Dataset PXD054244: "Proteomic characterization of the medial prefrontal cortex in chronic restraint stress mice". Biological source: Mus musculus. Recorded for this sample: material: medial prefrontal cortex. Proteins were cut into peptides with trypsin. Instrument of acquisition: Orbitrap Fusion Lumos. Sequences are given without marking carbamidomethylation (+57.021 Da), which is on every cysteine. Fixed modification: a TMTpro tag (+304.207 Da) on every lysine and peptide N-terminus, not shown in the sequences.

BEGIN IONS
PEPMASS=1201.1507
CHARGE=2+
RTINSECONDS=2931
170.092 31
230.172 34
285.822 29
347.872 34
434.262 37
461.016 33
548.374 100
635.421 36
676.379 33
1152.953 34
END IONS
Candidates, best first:
* EIEGSQVTFDVAWSPK, tentative
Measured neutral mass: 2400.287 Da
Peak identities: {"434.262": "b1", "548.374": "y2", "676.379": "b3"}